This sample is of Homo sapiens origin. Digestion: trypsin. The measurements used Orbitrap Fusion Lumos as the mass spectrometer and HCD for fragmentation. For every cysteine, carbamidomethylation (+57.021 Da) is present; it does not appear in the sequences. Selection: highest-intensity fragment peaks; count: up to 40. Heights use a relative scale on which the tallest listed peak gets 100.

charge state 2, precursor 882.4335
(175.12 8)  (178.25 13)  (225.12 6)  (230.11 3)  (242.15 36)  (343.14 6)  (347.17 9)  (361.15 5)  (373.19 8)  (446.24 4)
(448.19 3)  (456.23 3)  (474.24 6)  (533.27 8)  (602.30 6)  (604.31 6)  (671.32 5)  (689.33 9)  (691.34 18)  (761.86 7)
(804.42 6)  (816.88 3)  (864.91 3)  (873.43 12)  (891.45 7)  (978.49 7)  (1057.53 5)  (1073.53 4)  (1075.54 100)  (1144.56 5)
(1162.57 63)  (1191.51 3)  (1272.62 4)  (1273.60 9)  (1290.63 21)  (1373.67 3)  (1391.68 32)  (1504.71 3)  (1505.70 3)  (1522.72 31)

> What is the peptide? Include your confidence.
IQMTQSPSSLSASVGDR
Chance of being right: 99%

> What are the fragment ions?
y1 175.12, y3 347.17, y4 446.24, y5 533.27, y6 604.31, y7 691.34, y8 804.42, y9 891.45, y10 978.49, y11 1075.54, y12 1162.57, y13 1290.63, y14 1391.68, y15 1522.72, y15++ 761.86, b2 242.15, b3 373.19, b4 474.24, b5 602.30, b6 689.33, b10 1073.53, y11-H2O 1057.53, y12-H2O 1144.56, y13-H2O 1272.62, y13-NH3 1273.60, y14-H2O 1373.67, y15-H2O 1504.71, y15-NH3 1505.70, y16-H2O++ 816.88, b2-NH3 225.12, b4-H2O 456.23, b6-H2O 671.32, int. TQ 230.11, int. QMT-H2O 343.14, int. QMT 361.15, int. MTQS 448.19

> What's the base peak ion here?
The signal at m/z 1075.54 corresponds to y11, namely the last 11 residues (PSSLSASVGDR), charge 1+.

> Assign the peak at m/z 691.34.
The ion y7 gives the peak at m/z 691.34; it corresponds to the last 7 residues (SASVGDR), charge 1+.

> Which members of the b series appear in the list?
b2, b3, b4, b5, b6 and b10.

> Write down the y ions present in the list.
y1, y3, y4, y5, y6, y7, y8, y9, y10, y11, y12, y13, y14 and y15.